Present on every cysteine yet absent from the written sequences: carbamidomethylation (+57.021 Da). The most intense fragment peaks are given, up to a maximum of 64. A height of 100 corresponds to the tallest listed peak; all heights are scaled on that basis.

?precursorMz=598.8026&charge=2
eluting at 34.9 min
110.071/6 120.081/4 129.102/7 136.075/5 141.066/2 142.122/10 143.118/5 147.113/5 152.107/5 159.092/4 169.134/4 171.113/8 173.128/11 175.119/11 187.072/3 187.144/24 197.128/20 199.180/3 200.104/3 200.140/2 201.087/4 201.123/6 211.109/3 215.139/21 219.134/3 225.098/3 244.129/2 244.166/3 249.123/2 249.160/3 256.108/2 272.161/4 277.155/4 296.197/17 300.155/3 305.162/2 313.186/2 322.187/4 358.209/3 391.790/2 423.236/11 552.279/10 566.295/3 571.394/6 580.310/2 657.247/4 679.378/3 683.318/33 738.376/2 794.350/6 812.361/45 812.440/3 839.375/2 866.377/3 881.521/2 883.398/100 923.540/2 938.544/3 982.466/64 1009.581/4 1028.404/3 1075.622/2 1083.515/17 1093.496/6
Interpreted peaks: 175.12 y1 +R, 322.19 y2 +F, 423.24 y3 +T, 552.28 y4 +E, 683.32 y5 +M, 812.36 y6 +E, 883.40 y7 +A, 982.47 y8 +V, 1083.52 y9 +T, 215.14 b2 +LT, 305.16 y2-NH3, 794.35 y6-H2O, 866.38 y7-NH3, 197.13 b2-H2O, 296.20 b3-H2O, 187.14 a2, 143.12 internal VA-CO, 171.11 internal VA, 173.13 internal TV-CO, 201.09 internal AE, 201.12 internal TV, 249.12 internal TF, 272.16 internal TVA, 300.16 internal VAE, 120.08 imm(F)
Assignment: LTVAEMETFR, probability 99%
Calculated monoisotopic mass: 1195.5907 Da; Error: -0.1 ppm; Explained intensity: 76%; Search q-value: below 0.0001; From protein: Isocitrate lyase (Fjoh_1739, A5FJ46); Residues: 322-331; Measured neutral mass: 1195.591 Da; Residues the ladder does not order: none

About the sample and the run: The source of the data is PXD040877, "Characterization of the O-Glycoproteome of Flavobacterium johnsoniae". This sample is of Flavobacterium johnsoniae UW101 origin. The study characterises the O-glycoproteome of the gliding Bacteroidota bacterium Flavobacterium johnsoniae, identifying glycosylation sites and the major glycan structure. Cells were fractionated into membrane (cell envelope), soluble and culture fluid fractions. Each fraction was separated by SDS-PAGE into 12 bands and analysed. Conditions of this sample: strain: UW101; extract: SDS-PAGE gel bands, trypsin digest. Proteins were subjected to digestion with trypsin. Data were collected on Orbitrap Fusion Lumos.